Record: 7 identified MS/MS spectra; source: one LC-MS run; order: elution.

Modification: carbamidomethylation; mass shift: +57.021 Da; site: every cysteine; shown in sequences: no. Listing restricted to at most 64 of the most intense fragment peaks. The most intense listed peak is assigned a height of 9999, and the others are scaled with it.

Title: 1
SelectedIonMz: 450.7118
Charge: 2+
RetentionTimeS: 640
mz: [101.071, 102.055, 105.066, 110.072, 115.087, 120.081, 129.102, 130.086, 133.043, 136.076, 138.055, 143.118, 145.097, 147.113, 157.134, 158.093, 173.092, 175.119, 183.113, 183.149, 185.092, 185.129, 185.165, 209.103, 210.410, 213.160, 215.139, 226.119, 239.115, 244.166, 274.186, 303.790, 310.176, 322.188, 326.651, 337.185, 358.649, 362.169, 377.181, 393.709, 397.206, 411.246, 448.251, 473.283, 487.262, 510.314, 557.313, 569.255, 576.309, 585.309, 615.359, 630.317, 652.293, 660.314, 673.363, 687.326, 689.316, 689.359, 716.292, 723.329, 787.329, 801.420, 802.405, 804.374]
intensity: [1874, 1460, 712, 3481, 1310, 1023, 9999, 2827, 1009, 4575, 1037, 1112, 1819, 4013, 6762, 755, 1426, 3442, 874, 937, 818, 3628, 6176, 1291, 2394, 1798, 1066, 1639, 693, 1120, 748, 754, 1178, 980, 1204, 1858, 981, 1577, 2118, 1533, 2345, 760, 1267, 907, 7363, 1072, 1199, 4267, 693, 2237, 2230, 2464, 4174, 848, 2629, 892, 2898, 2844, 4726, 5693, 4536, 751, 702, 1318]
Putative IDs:
1. LAM[Oxidation]GDSYK | 0.99
Protein match: beta-N-acetylhexosaminidase (LOC116300351, A0A6P8IF06)
Peptide ends: one end was not made by the enzyme
Order not fixed by the main ion series: G4-D5
Peaks accounted for: 129.102: y1-H2O, 130.086: y1-NH3, 136.076: Y immonium, 147.113: y1, 157.134: a2, 185.129: b2, 310.176: y2, 326.651: y6-CH4SO^2+, 358.649: y6^2+, 397.206: y3, 569.255: y5, 652.293: y6-CH4SO, 716.292: y6, 723.329: y7-CH4SO, 787.329: y7

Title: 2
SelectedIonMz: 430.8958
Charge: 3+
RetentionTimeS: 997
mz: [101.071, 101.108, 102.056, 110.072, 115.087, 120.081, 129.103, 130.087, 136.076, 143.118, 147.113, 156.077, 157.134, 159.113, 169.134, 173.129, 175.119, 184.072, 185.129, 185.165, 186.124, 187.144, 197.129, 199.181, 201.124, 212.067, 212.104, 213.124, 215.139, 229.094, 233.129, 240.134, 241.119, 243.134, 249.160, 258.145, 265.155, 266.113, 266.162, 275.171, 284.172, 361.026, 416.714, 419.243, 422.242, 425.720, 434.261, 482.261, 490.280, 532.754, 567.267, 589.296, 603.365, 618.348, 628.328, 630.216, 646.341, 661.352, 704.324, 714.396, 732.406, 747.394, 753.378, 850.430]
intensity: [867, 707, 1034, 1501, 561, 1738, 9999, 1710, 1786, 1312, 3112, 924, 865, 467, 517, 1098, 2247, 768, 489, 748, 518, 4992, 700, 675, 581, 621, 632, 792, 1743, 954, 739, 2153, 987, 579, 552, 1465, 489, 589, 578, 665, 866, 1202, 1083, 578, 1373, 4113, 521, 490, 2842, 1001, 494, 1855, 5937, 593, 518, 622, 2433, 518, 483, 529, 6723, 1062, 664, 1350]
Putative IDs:
1. NNVIPNAHFHK | 0.99
Protein match: 60S ribosomal protein L13 (LOC116297837, A0A6P8I3C7)
Order not fixed by the main ion series: N6-F9
Peaks accounted for: 101.108: K immonium, 110.072: H immonium, 120.081: F immonium, 129.103: y1-H2O, 130.087: y1-NH3, 147.113: y1, 212.067: b2-NH3, 229.094: b2, 266.162: y2-H2O, 284.172: y2, 425.720: y7^2+, 482.261: y8^2+, 753.378: y6, 850.430: y7

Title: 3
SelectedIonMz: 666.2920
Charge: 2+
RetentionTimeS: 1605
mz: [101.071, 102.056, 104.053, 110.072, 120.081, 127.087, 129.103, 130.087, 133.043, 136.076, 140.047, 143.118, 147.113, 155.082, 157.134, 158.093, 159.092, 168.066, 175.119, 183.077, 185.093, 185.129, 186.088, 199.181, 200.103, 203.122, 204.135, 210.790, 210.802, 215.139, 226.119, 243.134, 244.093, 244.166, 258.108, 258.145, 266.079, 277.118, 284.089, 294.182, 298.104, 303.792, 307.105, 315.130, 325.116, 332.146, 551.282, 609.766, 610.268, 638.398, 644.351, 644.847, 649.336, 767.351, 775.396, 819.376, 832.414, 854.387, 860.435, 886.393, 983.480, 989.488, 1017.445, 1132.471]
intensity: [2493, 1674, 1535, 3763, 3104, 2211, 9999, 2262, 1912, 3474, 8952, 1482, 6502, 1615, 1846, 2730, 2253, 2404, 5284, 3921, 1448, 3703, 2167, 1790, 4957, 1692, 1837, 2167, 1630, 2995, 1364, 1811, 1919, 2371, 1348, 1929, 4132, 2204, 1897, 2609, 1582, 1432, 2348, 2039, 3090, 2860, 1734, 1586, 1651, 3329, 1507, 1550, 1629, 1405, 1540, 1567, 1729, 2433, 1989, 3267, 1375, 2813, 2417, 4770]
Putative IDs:
1. AQDYSTDFEQK | 0.99
Protein match: Bifunctional lysine-specific demethylase and histidyl-hydroxylase (LOC116305330, A0A6P8IYR4)
Peptide ends: one end was not made by the enzyme
Order not fixed by the main ion series: A1-Q2, T6-D7, F8-Q10
Peaks accounted for: 101.071: Q immonium, 102.056: E immonium, 120.081: F immonium, 129.103: y1-H2O, 130.087: y1-NH3, 136.076: Y immonium, 147.113: y1, 183.077: b2-NH3, 200.103: b2, 258.145: y2-NH3, 298.104: b3-NH3, 315.130: b3, 551.282: y4, 767.351: y6, 854.387: y7, 1017.445: y8, 1132.471: y9

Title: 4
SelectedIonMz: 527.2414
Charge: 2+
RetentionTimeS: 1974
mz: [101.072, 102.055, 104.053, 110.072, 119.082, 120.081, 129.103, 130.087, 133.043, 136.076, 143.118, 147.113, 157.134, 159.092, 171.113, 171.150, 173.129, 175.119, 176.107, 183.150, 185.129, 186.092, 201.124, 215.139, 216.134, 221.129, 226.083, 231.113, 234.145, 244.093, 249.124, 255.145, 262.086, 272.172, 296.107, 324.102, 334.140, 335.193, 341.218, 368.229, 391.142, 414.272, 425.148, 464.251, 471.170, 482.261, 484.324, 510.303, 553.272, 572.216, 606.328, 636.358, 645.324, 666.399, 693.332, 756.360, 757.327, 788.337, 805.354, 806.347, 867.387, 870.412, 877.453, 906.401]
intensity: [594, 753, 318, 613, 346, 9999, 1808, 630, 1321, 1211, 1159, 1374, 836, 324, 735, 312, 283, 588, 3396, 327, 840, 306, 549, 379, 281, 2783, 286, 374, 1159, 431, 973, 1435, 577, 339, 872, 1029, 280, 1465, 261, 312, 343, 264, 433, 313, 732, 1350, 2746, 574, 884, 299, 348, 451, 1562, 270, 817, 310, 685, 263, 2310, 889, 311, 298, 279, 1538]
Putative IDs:
1. FTCYFTSK | 0.99
Protein match: Uncharacterized protein LOC116295612 (LOC116295612, A0A6P8I3E8)
Peptide ends: one end was not made by the enzyme
Order not fixed by the main ion series: none
Peaks accounted for: 120.081: F immonium, 129.103: y1-H2O, 130.087: y1-NH3, 133.043: C(cam) immonium, 136.076: Y immonium, 147.113: y1, 216.134: y2-H2O, 221.129: a2, 231.113: b2-H2O, 234.145: y2, 249.124: b2, 262.086: int TC, 296.107: int CY-CO, 324.102: int CY, 335.193: y3, 391.142: b3-H2O, 425.148: int TCY, 464.251: y4-H2O, 471.170: int CYF, 482.261: y4, 572.216: b4, 645.324: y5, 805.354: y6, 906.401: y7

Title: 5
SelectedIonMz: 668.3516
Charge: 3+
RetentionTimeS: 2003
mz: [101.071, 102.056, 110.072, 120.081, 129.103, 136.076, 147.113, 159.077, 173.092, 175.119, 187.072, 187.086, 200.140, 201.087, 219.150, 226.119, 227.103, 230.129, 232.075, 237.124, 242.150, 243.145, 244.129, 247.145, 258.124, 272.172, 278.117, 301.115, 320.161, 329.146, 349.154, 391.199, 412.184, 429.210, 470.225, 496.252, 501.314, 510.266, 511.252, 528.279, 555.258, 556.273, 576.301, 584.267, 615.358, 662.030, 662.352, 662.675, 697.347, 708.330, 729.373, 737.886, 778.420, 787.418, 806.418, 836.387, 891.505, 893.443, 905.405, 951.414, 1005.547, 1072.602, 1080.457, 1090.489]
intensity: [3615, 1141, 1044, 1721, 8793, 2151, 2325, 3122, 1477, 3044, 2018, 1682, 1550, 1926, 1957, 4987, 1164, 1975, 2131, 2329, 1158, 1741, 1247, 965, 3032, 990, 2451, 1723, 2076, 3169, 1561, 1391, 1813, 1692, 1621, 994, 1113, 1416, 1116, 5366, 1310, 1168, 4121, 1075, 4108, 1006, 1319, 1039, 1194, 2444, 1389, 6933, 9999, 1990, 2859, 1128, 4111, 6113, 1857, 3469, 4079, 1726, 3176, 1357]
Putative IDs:
1. DANKVPEDKNIYNLNVR selected as M+1 | 0.99
Protein match: Protein DD3-3-like (LOC116291290, A0A6P8HH88)
Order not fixed by the main ion series: D1-A2, P6-K9, L14-V16
Peaks accounted for: 102.056: E immonium, 136.076: Y immonium, 159.077: a2, 175.119: y1, 187.072: b2, 301.115: b3, 391.199: int NIY, 412.184: b4-NH3, 429.210: b4, 470.225: int PEDK, 501.314: y4, 510.266: b5-H2O, 511.252: b5-NH3, 528.279: b5, 556.273: b10^2+, 584.267: int PEDKN, 615.358: y5, 697.347: int PEDKNI, 729.373: y12-NH3^2+, 737.886: y12^2+, 778.420: y6, 787.418: y13^2+, 891.505: y7, 1005.547: y8

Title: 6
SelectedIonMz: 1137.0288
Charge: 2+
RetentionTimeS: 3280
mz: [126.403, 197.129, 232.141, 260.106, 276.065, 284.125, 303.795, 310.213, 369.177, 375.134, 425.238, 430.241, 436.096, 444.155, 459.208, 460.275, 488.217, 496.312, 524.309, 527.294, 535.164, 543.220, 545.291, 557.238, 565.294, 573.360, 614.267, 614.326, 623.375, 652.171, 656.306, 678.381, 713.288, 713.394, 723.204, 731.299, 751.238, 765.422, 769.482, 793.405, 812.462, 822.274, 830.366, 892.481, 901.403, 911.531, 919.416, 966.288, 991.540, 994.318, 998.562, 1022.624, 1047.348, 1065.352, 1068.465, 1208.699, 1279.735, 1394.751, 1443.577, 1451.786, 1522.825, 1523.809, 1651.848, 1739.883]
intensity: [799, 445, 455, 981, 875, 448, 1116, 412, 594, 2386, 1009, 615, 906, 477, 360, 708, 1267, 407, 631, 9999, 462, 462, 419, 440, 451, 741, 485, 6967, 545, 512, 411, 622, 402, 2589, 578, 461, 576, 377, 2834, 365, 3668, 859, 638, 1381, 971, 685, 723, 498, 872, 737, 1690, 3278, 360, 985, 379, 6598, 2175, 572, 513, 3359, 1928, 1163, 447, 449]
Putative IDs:
1. VCDCSEAGDAPLSVVVSPPTGR | 0.99
Protein match: Filamin-A-like (LOC116305872, A0A6P8IWE9)
Peptide ends: one end was not made by the enzyme
Order not fixed by the main ion series: V1-C2, S5-E6, G8-D9, P11-L12, P19-T20, G21-R22
Peaks accounted for: 232.141: y2, 260.106: b2, 276.065: int CD, 284.125: int DAP, 375.134: b3, 430.241: y4, 436.096: int CDC, 496.312: int PLSVV, 527.294: y5, 535.164: b4, 614.326: y6, 713.394: y7, 751.238: b6, 812.462: y8, 822.274: b7, 911.531: y9, 994.318: b9, 998.562: y10, 1047.348: b10-H2O, 1065.352: b10, 1208.699: y12, 1279.735: y13, 1443.577: b14-H2O, 1451.786: y15, 1522.825: y16

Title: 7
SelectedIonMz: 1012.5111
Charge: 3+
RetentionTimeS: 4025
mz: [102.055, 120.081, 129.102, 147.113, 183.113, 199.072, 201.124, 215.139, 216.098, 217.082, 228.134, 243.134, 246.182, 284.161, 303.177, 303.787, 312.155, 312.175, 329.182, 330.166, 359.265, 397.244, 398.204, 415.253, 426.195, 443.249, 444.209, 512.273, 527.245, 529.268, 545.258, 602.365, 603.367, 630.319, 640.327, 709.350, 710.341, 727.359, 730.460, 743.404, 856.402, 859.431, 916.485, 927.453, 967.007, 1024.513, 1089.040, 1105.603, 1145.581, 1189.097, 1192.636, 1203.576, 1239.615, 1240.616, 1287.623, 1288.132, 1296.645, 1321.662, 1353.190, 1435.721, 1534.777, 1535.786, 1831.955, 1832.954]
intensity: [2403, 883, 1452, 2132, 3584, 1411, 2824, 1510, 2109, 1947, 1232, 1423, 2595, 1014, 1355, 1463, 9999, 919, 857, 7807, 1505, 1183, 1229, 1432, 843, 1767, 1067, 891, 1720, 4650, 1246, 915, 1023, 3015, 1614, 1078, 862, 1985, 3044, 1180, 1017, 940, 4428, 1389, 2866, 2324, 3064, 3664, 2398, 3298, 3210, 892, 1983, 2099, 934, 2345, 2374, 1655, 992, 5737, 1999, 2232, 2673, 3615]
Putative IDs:
1. ISEINTSLEETPSLVNESPYDNGWIVK selected as M+1 | 0.85
Protein match: Glycine cleavage system H protein (LOC116300604, A0A6P8IEL1)
Order not fixed by the main ion series: I1-S2, E10-N22, G23-W24
Peaks accounted for: 102.055: E immonium, 129.102: y1-H2O, 147.113: y1, 183.113: b2-H2O, 199.072: int SE-H2O, 201.124: b2, 215.139: int EI-CO, 216.098: int NT, 217.082: int SE, 228.134: int IN, 243.134: int EI, 246.182: y2, 312.155: b3-H2O, 329.182: int INT, 330.166: b3, 359.265: y3, 397.244: int PSLV, 443.249: b4, 444.209: int SEIN, 602.365: y5, 603.367: y5 isotope, 640.327: b6-H2O, 727.359: b7-H2O, 1024.513: y18^2+, 1089.040: y19^2+, 1145.581: y20^2+, 1189.097: y21^2+, 1239.615: y22^2+, 1287.623: y23-H2O^2+, 1288.132: y23-NH3^2+, 1296.645: y23^2+, 1353.190: y24^2+

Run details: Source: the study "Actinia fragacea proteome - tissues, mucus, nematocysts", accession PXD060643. Source organism: Actinia fragacea. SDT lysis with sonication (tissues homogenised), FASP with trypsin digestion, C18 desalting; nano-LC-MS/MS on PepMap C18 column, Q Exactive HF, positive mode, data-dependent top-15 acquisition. Cleavage enzyme: trypsin. The peptide ions were fragmented by HCD; the mass spectrometer was Q Exactive HF.